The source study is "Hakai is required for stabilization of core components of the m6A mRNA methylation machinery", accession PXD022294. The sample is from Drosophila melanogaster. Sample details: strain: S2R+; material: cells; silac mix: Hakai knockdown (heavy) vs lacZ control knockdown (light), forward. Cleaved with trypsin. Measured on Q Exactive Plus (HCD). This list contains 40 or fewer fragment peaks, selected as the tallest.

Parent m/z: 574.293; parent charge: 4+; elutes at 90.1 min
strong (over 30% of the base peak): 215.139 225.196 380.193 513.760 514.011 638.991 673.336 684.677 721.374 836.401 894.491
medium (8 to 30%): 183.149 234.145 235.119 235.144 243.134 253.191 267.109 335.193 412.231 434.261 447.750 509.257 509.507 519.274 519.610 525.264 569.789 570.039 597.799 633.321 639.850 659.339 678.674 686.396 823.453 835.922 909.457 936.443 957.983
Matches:
1) LEHPFDALREHLDGTEVTSK	99%
PTMs: none
Theoretical neutral mass: 2293.1339 Da
Backbone bonds with an ion: 11 of 19
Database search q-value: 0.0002
Protein match: Nedd8-activating enzyme E1 regulatory subunit (APP-BP1, Q9VTE9)
Residues: 190-209
Measured neutral mass: 2293.143 Da
Residues whose order the peaks leave open: L1-E2, A7-H11, G14-E16, S19-K20
Matched peaks:
- 234.145: y2
- 335.193: y3
- 434.261: y4
- 721.374: y7
- 836.401: y8
- 519.274: y14+++
- 835.922: y15++
- 909.457: y16++
- 957.983: y17++
- 638.991: y17+++
- 684.677: y18+++
- 513.760: y18++++
- 243.134: b2
- 380.193: b3
- 673.336: b11++
- 525.264: b13+++
- 215.139: a2
- 569.789: p-H2O++++
- 570.039: p-NH3++++
- 235.119: HP internal
- 267.109: EH internal
- 514.011: y18++++ isotope
- 519.610: y14+++ isotope